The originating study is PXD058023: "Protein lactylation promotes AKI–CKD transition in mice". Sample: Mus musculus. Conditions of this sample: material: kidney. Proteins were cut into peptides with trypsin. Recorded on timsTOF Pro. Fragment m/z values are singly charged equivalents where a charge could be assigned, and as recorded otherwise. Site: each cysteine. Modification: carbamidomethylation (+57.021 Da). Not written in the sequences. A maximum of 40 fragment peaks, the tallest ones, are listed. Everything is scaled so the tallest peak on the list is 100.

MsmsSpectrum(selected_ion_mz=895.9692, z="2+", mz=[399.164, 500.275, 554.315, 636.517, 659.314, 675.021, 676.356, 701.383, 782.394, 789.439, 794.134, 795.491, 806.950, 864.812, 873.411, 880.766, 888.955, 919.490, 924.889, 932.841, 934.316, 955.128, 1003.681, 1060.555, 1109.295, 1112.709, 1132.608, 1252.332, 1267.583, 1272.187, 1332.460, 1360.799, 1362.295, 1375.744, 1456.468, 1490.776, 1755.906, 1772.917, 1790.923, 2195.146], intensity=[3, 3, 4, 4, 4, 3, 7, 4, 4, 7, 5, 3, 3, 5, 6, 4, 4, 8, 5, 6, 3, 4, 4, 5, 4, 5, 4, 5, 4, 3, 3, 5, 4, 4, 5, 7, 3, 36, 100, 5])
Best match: QTQGMIK[hydroxyisobutyryl]ELVSDLDK
Est. probability: 0.30
Could also be: QTQGMIKELVSDLDK[hydroxyisobutyryl] [0.10]; something else [0.60]
Neutral mass: 1789.924 Da
Identified fragments for the first candidate:
precursor+ 1790.923
y7+ 789.439
y6+ 676.356
b6+ 659.314
y9+ 1132.608